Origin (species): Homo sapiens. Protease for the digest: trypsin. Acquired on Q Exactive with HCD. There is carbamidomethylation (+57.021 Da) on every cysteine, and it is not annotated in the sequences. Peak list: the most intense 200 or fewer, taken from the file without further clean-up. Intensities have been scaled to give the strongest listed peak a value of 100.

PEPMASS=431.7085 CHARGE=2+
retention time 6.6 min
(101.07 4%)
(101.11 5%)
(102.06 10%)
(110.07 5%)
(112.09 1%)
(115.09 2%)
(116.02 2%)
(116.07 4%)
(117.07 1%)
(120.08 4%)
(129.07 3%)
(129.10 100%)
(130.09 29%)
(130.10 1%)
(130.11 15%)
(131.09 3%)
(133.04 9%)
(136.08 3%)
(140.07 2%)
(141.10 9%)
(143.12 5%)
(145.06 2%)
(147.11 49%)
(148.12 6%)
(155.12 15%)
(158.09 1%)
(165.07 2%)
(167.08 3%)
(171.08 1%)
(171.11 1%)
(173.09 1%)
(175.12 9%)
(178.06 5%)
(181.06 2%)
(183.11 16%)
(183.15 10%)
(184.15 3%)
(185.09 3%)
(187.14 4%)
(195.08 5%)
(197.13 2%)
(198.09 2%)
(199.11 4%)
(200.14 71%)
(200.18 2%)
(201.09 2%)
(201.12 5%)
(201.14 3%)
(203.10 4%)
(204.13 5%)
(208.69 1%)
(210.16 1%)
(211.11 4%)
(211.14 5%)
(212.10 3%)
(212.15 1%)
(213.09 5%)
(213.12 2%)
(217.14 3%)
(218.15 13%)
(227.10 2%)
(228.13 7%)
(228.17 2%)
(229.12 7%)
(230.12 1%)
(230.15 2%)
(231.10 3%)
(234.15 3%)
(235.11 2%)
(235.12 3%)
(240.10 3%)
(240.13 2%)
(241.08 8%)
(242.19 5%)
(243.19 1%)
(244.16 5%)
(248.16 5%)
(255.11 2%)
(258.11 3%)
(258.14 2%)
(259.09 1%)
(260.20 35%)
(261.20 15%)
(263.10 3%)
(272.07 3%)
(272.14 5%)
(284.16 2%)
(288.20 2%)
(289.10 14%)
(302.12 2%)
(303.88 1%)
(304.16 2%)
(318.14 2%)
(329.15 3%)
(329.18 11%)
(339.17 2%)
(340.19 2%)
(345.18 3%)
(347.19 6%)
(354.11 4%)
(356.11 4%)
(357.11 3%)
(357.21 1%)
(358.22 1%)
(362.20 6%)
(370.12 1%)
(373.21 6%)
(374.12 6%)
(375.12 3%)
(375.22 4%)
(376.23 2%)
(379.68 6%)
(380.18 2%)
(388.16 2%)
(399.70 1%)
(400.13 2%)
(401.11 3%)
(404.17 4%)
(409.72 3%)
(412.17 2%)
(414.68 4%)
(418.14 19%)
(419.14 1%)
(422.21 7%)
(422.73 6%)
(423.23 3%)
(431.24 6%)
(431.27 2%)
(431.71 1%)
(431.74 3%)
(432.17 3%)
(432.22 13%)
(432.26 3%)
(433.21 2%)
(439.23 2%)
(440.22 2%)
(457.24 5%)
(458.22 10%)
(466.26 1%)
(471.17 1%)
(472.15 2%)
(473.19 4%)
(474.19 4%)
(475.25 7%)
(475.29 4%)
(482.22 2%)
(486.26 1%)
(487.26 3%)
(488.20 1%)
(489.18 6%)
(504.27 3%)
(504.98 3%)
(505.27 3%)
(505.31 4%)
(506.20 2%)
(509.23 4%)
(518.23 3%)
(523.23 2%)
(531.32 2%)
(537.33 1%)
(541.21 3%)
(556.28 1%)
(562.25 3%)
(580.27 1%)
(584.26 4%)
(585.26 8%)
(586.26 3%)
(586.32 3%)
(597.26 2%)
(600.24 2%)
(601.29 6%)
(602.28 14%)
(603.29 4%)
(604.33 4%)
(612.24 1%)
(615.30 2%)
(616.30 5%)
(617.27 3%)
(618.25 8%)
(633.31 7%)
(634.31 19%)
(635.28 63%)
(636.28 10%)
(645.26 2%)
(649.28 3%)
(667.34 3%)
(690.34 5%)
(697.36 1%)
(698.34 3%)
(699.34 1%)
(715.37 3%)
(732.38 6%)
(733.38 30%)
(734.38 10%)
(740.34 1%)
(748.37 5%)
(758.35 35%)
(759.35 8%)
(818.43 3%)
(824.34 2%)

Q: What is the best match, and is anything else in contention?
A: NICQEAK [99%]

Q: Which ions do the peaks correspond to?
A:
mz,ion
101.07,immonium Q
101.11,immonium K
102.06,immonium E
129.10,y1-H2O+
130.09,y1-NH3+
130.11,y1-H2O+ M+1
131.09,y1-NH3+ M+1
133.04,immonium C(cam)
147.11,y1+
148.12,y1+ M+1
200.14,a2+
201.12,y2-NH3+
211.11,b2-NH3+
218.15,y2+
228.13,b2+
318.14,y5++
329.15,int QEA
329.18,y3-H2O+
347.19,y3+
388.16,b3+
400.13,int CQE-H2O
418.14,int CQE
419.14,int CQE M+1
431.71,parent++
457.24,y4-H2O+
458.22,y4-NH3+
475.25,y4+
489.18,int CQEA
617.27,y5-H2O+
618.25,y5-NH3+
635.28,y5+
636.28,y5+ M+1
645.26,b5+
748.37,y6+

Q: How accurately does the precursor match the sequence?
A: The m/z should be 431.7080 in theory, so the error is +1.2 ppm.

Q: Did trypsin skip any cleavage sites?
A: There are none.

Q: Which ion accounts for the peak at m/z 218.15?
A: The ion y2+ gives the peak at m/z 218.15; it corresponds to the last 2 residues (AK), charge 1+.